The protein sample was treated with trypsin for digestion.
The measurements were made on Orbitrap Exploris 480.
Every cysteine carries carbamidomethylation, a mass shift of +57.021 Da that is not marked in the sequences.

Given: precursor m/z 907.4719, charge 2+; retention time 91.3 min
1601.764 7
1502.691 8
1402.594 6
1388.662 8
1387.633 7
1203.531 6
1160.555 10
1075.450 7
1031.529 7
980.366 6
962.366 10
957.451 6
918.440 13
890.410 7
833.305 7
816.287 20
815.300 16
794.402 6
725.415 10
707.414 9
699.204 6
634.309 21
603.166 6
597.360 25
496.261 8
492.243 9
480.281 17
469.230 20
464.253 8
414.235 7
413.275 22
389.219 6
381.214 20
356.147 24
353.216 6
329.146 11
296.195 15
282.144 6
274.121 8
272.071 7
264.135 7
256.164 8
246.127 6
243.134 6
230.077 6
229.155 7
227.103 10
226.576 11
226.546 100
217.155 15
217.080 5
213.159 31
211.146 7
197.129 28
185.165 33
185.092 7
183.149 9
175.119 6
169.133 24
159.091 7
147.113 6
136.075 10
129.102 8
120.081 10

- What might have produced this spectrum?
  1) LVVNDLELGTTYYWK | 0.99

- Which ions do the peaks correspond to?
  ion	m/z
y1-H2O+	129.102
imm Y	136.075
y1+	147.113
imm W	159.091
a2+	185.165
b2+	213.159
y3+	496.261
y7+	918.440
y8+	1031.529
y9+	1160.555
y11+	1388.662
y12+	1502.691
y13+	1601.764

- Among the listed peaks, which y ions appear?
  y1, y3, y7, y8, y9, y11, y12 and y13.

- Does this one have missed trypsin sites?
  Missed cleavages: none.

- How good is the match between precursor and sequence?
  The error is -0.3 ppm, given a calculated m/z of 907.4722.